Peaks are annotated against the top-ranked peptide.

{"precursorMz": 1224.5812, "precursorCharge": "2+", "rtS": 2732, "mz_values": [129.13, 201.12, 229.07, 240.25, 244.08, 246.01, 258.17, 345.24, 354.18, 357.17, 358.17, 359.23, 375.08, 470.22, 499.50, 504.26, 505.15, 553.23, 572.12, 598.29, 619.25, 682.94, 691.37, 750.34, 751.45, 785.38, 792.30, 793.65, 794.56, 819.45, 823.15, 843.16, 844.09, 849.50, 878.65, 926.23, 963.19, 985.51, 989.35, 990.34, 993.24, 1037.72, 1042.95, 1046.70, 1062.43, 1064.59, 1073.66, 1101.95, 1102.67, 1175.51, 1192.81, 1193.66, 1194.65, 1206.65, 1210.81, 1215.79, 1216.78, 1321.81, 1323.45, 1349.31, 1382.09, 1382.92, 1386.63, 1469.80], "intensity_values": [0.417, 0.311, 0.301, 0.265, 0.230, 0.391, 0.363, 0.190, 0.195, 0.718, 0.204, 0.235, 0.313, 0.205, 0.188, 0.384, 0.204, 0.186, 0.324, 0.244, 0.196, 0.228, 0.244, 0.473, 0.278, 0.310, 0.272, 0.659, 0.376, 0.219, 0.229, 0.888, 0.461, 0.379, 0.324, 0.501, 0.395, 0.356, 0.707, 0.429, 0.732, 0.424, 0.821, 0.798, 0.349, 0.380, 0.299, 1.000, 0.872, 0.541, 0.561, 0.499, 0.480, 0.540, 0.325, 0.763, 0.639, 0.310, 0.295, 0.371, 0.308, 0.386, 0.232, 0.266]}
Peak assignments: 375.08 -> y3; 504.26 -> y4; 619.25 -> y5; 750.34 -> y6; 849.50 -> y7; 1192.81 -> y10; 1321.81 -> y11; 229.07 -> b2; 357.17 -> b3; 470.22 -> b4; 598.29 -> b6; 129.13 -> y1-H2O; 201.12 -> a2; 358.17 -> b3 isotope; 751.45 -> y6 isotope; 1193.66 -> y10 isotope
Peptide matches:
- VEQLGAEGNVEESQKVMDEVEK at M+1 [0.60]
- VEQLGAEGN(deam)VEESQKVMDEVEK [0.15]
- VEQLGAEGNVEESQ(deam)KVMDEVEK [0.05]
Neutral mass: 2447.148 Da (M+1 peak)

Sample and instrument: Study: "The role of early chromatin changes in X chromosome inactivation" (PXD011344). In terms of species, the sample is from Mus musculus. The sample: strain: TX1072 female embryonic stem cell line or derived clone; material: embryonic stem cell nuclear extract; extract: anti-FLAG immunoprecipitation, on-bead digest. The digesting enzyme was trypsin. The measurements used Orbitrap Fusion as the mass spectrometer and HCD for fragmentation. The fragment scans are low resolution (about ±0.5 m/z).